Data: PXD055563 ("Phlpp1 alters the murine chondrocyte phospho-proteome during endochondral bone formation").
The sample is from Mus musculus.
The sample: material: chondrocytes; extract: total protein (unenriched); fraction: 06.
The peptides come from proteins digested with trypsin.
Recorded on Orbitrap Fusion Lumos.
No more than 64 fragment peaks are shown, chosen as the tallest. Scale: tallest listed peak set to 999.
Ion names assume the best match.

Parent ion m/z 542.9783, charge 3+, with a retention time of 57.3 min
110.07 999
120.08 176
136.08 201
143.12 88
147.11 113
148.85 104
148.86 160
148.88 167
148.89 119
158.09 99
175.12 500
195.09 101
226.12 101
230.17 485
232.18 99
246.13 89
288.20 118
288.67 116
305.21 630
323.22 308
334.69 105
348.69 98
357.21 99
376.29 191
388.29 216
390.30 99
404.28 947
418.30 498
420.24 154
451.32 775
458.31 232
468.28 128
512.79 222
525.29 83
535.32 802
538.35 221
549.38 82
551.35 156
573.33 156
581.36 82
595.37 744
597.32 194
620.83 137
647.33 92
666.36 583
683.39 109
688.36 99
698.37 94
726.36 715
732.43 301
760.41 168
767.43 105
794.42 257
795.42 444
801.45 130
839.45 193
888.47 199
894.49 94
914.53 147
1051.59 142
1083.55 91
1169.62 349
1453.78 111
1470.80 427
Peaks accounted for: 110.07 (imm H), 158.09 (y1-NH3+), 175.12 (y1+), 288.67 (b2++), 305.21 (cleaved tag), 348.69 (b3-NH3++), 357.21 (b3++), 458.31 (y4+), 573.33 (y5+), 620.83 (b8++), 688.36 (y6+), 801.45 (y7+), 914.53 (y8+), 1051.59 (y9+), 1169.62 (b7+)
Ranked matches:
1. (tmtpro)-RDHIIDDALVR (98%)
PTMs: a TMTpro tag on the N-terminus | Theoretical neutral mass: 1625.9174 Da | Matched intensity: 25% | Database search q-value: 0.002 | Source protein: Ubiquitin-protein ligase E3A (Ube3a, O08759) | Neutral mass: 1625.913 Da
Looks chimeric with: (tmtpro)-VMMQVHGSK(tmtpro) [z=3] - 451.32 (y1+), 535.32 (b2+), 538.35 (y2+), 595.37 (y3+), 666.36 (b3+), 732.43 (y4+), 794.42 (b4+)